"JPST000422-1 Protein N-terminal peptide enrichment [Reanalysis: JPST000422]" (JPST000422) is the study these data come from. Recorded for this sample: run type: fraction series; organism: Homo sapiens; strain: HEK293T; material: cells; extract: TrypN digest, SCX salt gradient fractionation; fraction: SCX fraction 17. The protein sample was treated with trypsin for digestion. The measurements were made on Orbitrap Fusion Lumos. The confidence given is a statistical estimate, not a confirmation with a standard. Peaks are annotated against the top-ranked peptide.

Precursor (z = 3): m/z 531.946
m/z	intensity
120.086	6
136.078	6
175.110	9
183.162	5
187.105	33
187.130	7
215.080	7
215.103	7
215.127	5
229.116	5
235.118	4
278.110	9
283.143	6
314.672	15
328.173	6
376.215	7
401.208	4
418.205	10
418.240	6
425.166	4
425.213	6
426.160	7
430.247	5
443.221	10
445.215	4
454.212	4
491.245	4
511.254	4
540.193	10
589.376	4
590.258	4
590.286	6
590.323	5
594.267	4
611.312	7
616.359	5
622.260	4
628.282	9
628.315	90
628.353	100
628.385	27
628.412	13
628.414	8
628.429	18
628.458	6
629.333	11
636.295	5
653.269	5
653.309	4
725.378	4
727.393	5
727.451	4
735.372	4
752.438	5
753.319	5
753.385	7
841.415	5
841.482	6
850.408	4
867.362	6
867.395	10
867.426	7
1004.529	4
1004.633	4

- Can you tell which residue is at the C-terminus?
  R, arginine.

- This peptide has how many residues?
  It contains 13 residues.

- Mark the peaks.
  136.078  imm(Y)
187.105  a2
215.103  b2
314.672  y5(2+)
418.205  y3
425.213  b4-H2O
443.221  b4
590.286  b5
611.312  y5-NH3
628.353  y5
727.393  y6
753.319  b6
841.482  y7
867.395  b7
1004.529  y8

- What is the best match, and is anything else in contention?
  DVLDFYNVPIQDR (almost certain)

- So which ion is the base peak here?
  m/z 628.353 represents y5, namely the last 5 residues (PIQDR), charge 1+.

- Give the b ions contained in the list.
  b2, b4, b5, b6 and b7.

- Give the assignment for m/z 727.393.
  The ion observed at m/z 727.393 is y6. It represents the last 6 residues (VPIQDR), charge 1+.